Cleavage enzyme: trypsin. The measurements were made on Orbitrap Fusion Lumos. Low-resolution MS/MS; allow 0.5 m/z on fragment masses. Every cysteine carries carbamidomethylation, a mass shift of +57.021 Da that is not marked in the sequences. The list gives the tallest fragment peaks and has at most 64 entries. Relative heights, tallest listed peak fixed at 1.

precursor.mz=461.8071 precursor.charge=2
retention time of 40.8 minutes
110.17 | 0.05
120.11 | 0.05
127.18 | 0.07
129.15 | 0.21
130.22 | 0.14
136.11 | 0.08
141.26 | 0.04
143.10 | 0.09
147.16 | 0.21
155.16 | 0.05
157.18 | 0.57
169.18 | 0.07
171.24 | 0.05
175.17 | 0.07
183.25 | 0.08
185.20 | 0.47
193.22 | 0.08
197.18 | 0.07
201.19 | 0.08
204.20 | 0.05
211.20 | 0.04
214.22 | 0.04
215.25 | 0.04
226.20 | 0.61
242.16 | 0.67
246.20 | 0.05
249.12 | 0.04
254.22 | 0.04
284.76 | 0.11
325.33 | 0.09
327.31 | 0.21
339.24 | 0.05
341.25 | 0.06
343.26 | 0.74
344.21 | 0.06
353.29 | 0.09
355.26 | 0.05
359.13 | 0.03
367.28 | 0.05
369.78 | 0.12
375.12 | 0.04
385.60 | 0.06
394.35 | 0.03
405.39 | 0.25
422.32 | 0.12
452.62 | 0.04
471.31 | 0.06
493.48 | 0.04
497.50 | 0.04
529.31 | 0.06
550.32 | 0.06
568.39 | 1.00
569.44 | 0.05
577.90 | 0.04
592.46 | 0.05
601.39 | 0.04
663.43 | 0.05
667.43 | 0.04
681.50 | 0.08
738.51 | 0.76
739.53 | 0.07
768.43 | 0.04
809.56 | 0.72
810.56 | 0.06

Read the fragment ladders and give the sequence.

From precursor m/z 461.8071 and charge 2+, the neutral mass comes to 921.600 Da.

y-ion ladder, read starting at the C-terminus, from H2O plus a proton (19.018):
y1 147.16: +128.14 = K/Q
y2 246.20: +99.04 = V
y3 343.26: +97.06 = P
y4 471.31: +128.05 = K/Q
y5 568.39: +97.08 = P
y6 681.50: +113.11 = L/I
y7 738.51: +57.01 = G
y8 809.56: +71.05 = A
End of the y ladder to MH+: 113.05 = L/I

b-ion series, N-terminus onward, starting at 1.007 (a proton):
b2 185.20: +184.19 = a gap consistent with A + L/I, or P + S
b3 242.16: +56.96 = G
b4 355.26: +113.10 = L/I

The matching sequence is IAGLPKPVK, which has a calculated mass of 921.601 Da. Telling L from I or K from Q takes more than these masses.

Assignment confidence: 0.99
Fragment annotation:
147.16	y1+
246.20	y2+
343.26	y3+
471.31	y4+
568.39	y5+
284.76	y5++
681.50	y6+
341.25	y6++
738.51	y7+
369.78	y7++
809.56	y8+
405.39	y8++
185.20	b2+
242.16	b3+
355.26	b4+
129.15	y1-H2O+
325.33	y3-H2O+
663.43	y6-H2O+
157.18	a2+
214.22	a3+
327.31	a4+
569.44	y5+ M+1
739.53	y7+ M+1
810.56	y8+ M+1